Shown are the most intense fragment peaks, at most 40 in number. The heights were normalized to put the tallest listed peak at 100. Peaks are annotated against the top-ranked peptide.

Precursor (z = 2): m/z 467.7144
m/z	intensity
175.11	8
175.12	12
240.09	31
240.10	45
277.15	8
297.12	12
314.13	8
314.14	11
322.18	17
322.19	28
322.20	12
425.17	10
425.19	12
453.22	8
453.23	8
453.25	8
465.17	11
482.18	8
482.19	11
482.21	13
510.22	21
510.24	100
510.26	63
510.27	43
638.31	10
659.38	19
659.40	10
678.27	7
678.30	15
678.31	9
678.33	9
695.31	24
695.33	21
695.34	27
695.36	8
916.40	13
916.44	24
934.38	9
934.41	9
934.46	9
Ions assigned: 175.12 -> y1, 322.19 -> y2, 453.22 -> y3, 510.24 -> y4, 638.31 -> y5, 695.33 -> y6, 240.09 -> b2, 297.12 -> b3, 482.19 -> b5, 678.30 -> y6-NH3, 465.17 -> b5-NH3, 934.41 -> prec, 314.14 -> int QGQ
Rank 1: [Gln->pyro-Glu]-QQGQGMFR
Posterior probability: 99%
Modified residues: cyclisation to pyroglutamate on the N-terminus
Precursor error: +1.7 ppm
Cleavages seen: 6 of 7
Measured neutral mass: 933.414 Da

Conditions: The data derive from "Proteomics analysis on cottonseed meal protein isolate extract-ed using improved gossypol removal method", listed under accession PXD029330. Organism(s): Gossypium hirsutum. Recorded for this sample: material: cottonseed meal protein isolate; treatment: gossypol removal (phosphoric acid in ethanol). Proteolysis: trypsin. MS instrument: TripleTOF 6600.